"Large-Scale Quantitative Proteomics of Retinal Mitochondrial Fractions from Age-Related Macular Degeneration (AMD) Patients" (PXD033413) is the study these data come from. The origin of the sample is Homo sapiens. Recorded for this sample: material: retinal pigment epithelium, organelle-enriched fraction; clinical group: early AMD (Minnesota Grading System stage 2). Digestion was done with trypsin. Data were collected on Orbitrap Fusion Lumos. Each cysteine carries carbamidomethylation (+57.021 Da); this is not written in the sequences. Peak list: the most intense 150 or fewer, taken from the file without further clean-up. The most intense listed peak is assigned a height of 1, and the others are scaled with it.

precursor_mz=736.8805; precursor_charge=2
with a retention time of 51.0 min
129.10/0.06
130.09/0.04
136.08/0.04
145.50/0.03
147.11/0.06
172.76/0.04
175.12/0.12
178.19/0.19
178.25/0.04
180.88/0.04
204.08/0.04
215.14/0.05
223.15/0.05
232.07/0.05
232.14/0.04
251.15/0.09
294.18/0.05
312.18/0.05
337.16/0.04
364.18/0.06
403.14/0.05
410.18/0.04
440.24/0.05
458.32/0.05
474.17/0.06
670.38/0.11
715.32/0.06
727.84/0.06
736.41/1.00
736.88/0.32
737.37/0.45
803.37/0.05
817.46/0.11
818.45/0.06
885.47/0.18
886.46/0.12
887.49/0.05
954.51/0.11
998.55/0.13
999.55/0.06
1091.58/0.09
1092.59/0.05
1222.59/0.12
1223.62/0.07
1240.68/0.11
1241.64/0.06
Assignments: 175.12 y1, 223.15 a2, 232.14 y2, 251.15 b2, 364.18 b3-H2O, 458.32 y4, 670.38 y6, 736.88 prec++, 803.37 b6, 817.46 y7, 954.51 y8, 1091.58 y9, 1092.59 y9 13C, 1222.59 y10, 1223.62 b10-H2O, 1241.64 b10
Match: HLMHHFPDLLGR
How sure: 0.99
Intensity explained: 31%; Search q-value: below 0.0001; Measured neutral mass: 1471.746 Da; Order taken from the database: H1-L2, P7-D8
Probable co-eluting peptide: ACNQLGQFLQHR [z=2] - 232.07 b2, 312.18 y2, 440.24 y3, 474.17 b4, 885.47 y7, 998.55 y8